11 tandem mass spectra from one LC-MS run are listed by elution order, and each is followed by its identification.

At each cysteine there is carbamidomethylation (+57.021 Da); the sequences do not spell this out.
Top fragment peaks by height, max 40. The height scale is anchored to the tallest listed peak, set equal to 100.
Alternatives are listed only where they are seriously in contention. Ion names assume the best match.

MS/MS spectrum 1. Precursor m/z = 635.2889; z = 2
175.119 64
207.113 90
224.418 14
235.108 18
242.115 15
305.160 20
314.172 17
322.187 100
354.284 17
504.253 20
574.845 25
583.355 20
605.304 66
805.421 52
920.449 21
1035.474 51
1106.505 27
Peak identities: 207.113 a2; 175.119 y1; 1035.474 y10; 1106.505 y11; 235.108 b2
Sequences that fit:
1) YACM(+15.99)PAASGGLR (confidence 0.90)
Chemical formula: C52H84N16O17S2
Bonds covered: 3 of 11
Precursor neutral mass: 1268.563 Da

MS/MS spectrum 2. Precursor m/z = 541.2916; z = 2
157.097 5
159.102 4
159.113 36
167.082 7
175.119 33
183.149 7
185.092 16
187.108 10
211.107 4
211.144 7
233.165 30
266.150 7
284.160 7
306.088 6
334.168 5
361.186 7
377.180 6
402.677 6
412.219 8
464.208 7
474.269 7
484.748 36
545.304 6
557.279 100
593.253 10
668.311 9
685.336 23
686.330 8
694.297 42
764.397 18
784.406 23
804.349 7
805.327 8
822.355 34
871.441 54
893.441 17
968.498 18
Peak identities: 557.279 y5; 871.441 y8; 484.748 y9^2; 159.113 internal SV-CO; 175.119 y1; 784.406 y7; 685.336 y6; 968.498 y9; 185.092 internal PS; 187.108 internal SV; 668.311 y6-NH3; 412.219 internal PSVQ; 211.144 b2; 284.160 internal PSV; 183.149 a2; 266.150 internal PSV-H2O; 167.082 internal PS-H2O; 157.097 internal PS-CO
Sequences that fit:
1) LPSVQPNNGR (confidence 0.99)
Chemical formula: C45H76N16O15
Bonds covered: 6 of 9
Precursor neutral mass: 1080.569 Da
Likely co-fragmented peptide: LFQTESSDR (2+, m/z 541.76): 377.180 y3; 464.208 y4; 593.253 y5; 694.297 y6; 822.355 y7

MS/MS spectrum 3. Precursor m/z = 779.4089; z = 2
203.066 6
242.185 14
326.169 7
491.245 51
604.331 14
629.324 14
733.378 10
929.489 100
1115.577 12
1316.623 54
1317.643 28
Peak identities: 929.489 y9; 1316.623 y13; 491.245 y5; 629.324 b6; 242.185 b2; 604.331 y6; 733.378 y7; 326.169 internal PVE; 203.066 internal SD
Sequences that fit:
1) LKSDGQPVEIGGTEK (confidence 0.90)
Chemical formula: C66H112N18O25
Bonds covered: 5 of 14
Precursor neutral mass: 1556.803 Da

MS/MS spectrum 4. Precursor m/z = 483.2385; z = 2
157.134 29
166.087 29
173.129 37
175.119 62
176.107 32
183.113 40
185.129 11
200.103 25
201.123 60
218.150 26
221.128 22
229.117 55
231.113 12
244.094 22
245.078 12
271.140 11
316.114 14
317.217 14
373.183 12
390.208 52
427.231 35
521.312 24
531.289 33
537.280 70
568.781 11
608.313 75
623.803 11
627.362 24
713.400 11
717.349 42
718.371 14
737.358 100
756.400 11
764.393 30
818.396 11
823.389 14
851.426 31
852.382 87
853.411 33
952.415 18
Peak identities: 737.358 y6; 852.382 y7; 608.313 y5; 537.280 y4; 175.119 y1; 201.123 a2; 229.117 b2; 390.208 y3; 316.114 internal DEA; 373.183 y3-NH3; 245.078 internal DE
Sequences that fit:
1) LDEAFSQR (confidence 0.99)
Chemical formula: C41H64N12O15
Bonds covered: 6 of 7
Precursor neutral mass: 964.462 Da

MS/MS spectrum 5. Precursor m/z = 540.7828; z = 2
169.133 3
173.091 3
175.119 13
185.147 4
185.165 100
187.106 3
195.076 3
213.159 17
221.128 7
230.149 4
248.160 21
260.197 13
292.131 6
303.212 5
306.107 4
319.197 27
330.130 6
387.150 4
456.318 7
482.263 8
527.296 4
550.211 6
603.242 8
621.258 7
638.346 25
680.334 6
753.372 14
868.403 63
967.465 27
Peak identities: 185.165 a2; 868.403 y8; 319.197 y3; 967.465 y9; 638.346 y6; 248.160 y2; 213.159 b2; 753.372 y7; 482.263 y4; 292.131 internal GYA; 330.130 internal VDD; 230.149 y2-H2O; 387.150 internal DDVG; 173.091 internal AT
Sequences that fit:
1) IVDDVGYATK (confidence 0.99)
Chemical formula: C48H77N11O17
Bonds covered: 7 of 9
Precursor neutral mass: 1079.551 Da

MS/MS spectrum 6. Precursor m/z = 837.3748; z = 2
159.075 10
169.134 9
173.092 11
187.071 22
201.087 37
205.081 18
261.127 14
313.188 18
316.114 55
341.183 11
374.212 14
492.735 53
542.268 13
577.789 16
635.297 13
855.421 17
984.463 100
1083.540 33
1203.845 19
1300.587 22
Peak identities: 984.463 b10; 316.114 y3-H2O; 492.735 b10^2; 201.087 internal AE; 1083.540 b11; 187.071 y2-H2O; 205.081 y2; 313.188 a4; 855.421 b9; 577.789 b12^2; 542.268 b11^2; 635.297 b13^2; 341.183 b4; 173.092 internal AE-CO
Sequences that fit:
1) SGPVKADAEEVADAEAD (confidence 0.90)
Chemical formula: C68H108N18O31
Bonds covered: 7 of 16
Precursor neutral mass: 1672.735 Da

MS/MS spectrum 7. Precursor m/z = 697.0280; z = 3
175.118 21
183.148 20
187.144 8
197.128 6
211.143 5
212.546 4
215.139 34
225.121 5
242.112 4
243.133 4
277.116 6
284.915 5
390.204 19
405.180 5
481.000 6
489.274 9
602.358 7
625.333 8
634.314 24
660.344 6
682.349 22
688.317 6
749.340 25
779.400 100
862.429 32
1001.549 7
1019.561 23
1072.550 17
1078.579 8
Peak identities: 779.400 y7; 215.139 a2; 682.349 y6; 175.118 y1; 390.204 b3; 489.274 y9^2; 625.333 y5; 1078.579 y10; 197.128 internal VP; 277.116 internal FE; 225.121 b2-H2O; 243.133 b2; 242.112 internal PGS
Sequences that fit:
1) ELFEQQHVTVVPGSYLSR (confidence 0.90)
Chemical formula: C94H145N25O29
Bonds covered: 8 of 17
Precursor neutral mass: 2088.062 Da

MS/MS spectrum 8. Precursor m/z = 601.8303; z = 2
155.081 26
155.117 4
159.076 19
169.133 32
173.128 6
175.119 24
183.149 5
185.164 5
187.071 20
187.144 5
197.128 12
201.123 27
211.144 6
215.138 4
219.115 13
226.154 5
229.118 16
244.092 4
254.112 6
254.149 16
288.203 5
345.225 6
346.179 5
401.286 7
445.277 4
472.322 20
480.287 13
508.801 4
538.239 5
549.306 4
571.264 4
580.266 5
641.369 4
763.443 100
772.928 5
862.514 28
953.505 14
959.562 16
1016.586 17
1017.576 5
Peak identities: 763.443 y6; 169.133 internal PV-CO; 862.514 y7; 155.081 internal GP; 175.119 y1; 187.071 b2; 472.322 y4; 159.076 a2; 1016.586 y9; 959.562 y8; 254.149 internal GPV; 480.287 y8^2; 197.128 internal PV; 401.286 y3; 288.203 y2; 244.092 b3; 508.801 y9^2
Sequences that fit:
1) DAGPVYQALLR (confidence 0.99)
Chemical formula: C54H87N15O16
Bonds covered: 8 of 10
Precursor neutral mass: 1201.646 Da

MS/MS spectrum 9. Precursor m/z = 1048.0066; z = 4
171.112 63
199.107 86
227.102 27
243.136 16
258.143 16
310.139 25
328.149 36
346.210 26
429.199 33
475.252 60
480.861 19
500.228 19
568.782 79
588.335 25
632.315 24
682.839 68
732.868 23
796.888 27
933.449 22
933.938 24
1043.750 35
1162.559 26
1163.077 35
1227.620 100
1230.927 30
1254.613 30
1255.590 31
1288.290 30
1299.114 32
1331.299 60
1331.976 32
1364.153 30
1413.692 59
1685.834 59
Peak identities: 1227.620 y11; 199.107 b2; 568.782 b11^2; 682.839 b13^2; 171.112 a2; 475.252 y4; 1685.834 y15; 328.149 b3; 1043.750 precursor-NH3^4; 429.199 b4; 1299.114 y24^2; 1255.590 y23^2; 796.888 b15^2; 227.102 internal PE; 1162.559 y21^2; 346.210 y3; 310.139 b3-H2O; 588.335 y5; 933.449 b18^2; 500.228 b5; 243.136 internal LE; 258.143 y2-NH3
Sequences that fit:
1) TPETAGLSLEHVEVESADGTTEIHTLDEPEDQAVIEAQK (confidence 0.90)
Chemical formula: C177H282N46O71
Bonds covered: 14 of 38
Precursor neutral mass: 4187.997 Da

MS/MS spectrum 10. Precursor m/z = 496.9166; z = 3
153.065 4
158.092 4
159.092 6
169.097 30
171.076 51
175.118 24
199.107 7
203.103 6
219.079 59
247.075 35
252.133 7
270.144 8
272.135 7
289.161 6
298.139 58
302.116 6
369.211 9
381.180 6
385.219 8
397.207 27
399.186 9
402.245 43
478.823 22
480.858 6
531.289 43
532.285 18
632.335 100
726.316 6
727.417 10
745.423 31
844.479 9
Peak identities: 632.335 y5; 219.079 a2; 298.139 internal PAE; 531.289 y4; 402.245 y3; 247.075 b2; 745.423 y6; 169.097 internal PA; 397.207 internal PAEV; 175.118 y1; 727.417 y6-H2O; 399.186 internal TPAE; 844.479 y7; 385.219 y3-NH3; 270.144 internal TPA; 272.135 y2-NH3; 252.133 internal TPA-H2O; 199.107 internal TP; 289.161 y2; 726.316 b7-H2O; 158.092 y1-NH3
Sequences that fit:
1) DMTPAEVLTELNR (confidence 0.99)
Chemical formula: C62H105N17O23S
Bonds covered: 8 of 12
Precursor neutral mass: 1487.728 Da

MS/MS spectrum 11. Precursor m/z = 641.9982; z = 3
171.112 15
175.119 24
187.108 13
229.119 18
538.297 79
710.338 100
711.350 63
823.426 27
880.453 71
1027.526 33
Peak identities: 710.338 y6; 538.297 y4; 880.453 y8; 1027.526 y9; 823.426 y7; 175.119 y1; 229.119 b2; 171.112 internal GL
Sequences that fit:
1) LDGVGDVQLFGLGDYSLR (confidence 0.90)
Chemical formula: C86H134N22O28
Bonds covered: 7 of 17
Precursor neutral mass: 1922.973 Da

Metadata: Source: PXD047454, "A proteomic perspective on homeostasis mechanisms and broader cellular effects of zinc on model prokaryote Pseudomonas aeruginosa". The sample was taken from Pseudomonas aeruginosa PAO1. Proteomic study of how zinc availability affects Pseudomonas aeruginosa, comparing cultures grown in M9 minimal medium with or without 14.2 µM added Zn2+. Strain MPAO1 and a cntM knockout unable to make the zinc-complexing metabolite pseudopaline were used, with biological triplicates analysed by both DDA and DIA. Recorded for this sample: material: cells; medium: M9 minimal medium; time: 16 h (mid-log phase). Proteolysis was carried out with trypsin. Analysis was carried out on Q Exactive.